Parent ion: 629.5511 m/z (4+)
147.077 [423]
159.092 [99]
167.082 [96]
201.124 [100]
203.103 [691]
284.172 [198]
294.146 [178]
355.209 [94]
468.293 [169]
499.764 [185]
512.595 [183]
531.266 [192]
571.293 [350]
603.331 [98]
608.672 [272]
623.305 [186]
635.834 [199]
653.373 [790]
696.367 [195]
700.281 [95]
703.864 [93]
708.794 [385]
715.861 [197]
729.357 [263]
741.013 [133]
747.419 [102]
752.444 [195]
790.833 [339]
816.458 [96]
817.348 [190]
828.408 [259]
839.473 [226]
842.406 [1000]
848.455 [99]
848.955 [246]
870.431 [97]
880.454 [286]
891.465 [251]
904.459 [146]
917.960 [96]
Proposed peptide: DNM[Oxidation]YKRSNEFDYPSVGQLAHK
Confidence: fairly confident
Modifications: oxidation on M3
Monoisotopic mass: 2514.1598 Da
Explained intensity: 23%
Protein match: Integrin beta-2 (Itgb2, P11835)
Taxon: Mus musculus
Residues the ladder does not order: D1-D11, Y12-P13, G16-Q17, H20-K21
Fragment ions:
- 284.172: y2
- 355.209: y3
- 468.293: y4
- 653.373: y6
- 700.281: b11-17^2
- 708.794: b11^2
- 752.444: y7
- 839.473: y8

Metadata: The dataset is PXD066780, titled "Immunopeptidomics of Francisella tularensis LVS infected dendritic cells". Prep note: protease digestion skipped. Instrument used: Q Exactive.